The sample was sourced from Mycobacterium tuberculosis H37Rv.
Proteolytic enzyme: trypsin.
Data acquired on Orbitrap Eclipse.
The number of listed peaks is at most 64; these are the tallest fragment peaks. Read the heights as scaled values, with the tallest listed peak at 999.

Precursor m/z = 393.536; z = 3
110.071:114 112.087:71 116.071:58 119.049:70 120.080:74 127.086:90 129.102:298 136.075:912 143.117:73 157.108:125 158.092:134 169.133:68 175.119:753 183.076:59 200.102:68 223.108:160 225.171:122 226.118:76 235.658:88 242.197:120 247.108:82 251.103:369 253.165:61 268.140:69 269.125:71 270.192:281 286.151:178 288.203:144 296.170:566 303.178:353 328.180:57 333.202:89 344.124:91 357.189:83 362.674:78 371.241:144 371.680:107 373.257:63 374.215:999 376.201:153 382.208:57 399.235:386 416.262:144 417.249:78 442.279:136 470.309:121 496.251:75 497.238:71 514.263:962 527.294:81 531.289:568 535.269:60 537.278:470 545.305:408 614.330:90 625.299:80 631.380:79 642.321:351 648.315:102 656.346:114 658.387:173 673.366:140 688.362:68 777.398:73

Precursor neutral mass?
Mass (neutral) 1177.586 Da, computed as (m/z − 1.00728) × 3.

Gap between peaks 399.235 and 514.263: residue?
They sit 115.028 apart, and that matches aspartate (D) (residue mass 115.027).

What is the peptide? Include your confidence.
RLEDQYAQR (99%)

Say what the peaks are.
- imm R-NH3, 112.087
- b2-NH3++, 127.086
- imm Y, 136.075
- y1-H2O+, 157.108
- y1-NH3+, 158.092
- y1+, 175.119
- int(AQ), 200.102
- a2+, 242.197
- b2-NH3+, 253.165
- b2+, 270.192
- y2-NH3+, 286.151
- y2+, 303.178
- y3-NH3+, 357.189
- a3+, 371.241
- y3+, 374.215
- b3-NH3+, 382.208
- b3+, 399.235
- b4-H2O+, 496.251
- b4-NH3+, 497.238
- b4+, 514.263
- y4+, 537.278
- a5+, 614.330
- b5-NH3+, 625.299
- b5+, 642.321
- y5-NH3+, 648.315

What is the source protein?
Phage shock protein A (IM30) (Rv1638A, L7N673), residues 58 to 66.

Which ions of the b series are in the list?
b2, b3, b4 and b5.